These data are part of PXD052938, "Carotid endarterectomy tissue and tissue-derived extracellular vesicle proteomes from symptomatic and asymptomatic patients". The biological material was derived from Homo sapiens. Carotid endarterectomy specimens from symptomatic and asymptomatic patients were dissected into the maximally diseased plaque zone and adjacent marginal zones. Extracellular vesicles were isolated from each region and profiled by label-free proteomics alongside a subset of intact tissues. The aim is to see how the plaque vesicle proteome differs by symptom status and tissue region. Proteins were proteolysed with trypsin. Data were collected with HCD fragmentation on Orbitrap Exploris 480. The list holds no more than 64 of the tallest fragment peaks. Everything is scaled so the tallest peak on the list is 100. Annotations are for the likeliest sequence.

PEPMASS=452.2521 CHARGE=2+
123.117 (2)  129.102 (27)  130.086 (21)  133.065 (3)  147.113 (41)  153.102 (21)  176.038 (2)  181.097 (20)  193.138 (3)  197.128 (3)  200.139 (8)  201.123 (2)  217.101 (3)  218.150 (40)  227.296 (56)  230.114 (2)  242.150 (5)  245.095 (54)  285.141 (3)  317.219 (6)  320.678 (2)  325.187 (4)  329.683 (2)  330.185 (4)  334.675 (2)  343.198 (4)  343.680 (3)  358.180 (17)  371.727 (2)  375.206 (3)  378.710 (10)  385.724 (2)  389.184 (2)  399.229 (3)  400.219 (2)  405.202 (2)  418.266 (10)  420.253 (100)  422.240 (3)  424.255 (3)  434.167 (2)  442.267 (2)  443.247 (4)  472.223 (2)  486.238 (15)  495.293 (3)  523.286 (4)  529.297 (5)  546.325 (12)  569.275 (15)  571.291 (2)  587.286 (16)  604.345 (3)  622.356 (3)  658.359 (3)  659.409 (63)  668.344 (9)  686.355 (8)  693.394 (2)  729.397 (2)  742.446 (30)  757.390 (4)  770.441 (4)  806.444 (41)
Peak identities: y1 at 147.113, y2 at 218.150, y3 at 317.219, y4 at 418.266, y5 at 546.325, y6 at 659.409, y7 at 806.444, b2 at 245.095, b3 at 358.180, b4 at 486.238, b5 at 587.286, b6 at 686.355, b7 at 757.390, y1-18 at 129.102, y1-17 at 130.086, y2-18 at 200.139, y2-17 at 201.123, y5-17 at 529.297, y7-64 at 742.446, b2-64 at 181.097, b4-64 at 422.240, b5-64 at 523.286, b5-18 at 569.275, b6-64 at 622.356, b6-18 at 668.344, b7-64 at 693.394, a2 at 217.101, a3 at 330.185, a6 at 658.359, a7 at 729.397, parent-64^2+ at 420.253, parent-18^2+ at 443.247, internal QT at 230.114, internal LQ at 242.150, internal LQT-18 at 325.187, internal LQT at 343.198, internal M[+15.9949]LQ at 389.184, internal QTVA at 400.219, internal LQTV at 442.267
Putative peptide: PM[+15.9949]LQTVAK, firm, 99%
Chemical formula: C39H70N10O12S
Theoretical neutral mass: 902.4895 Da
Share of listed intensity explained: 81%
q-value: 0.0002
Source protein: Myosin light polypeptide 6 (MYL6, P60660)
Position in protein: 72-79
Protein's organism: Homo sapiens
Cleavage: one end was not made by the enzyme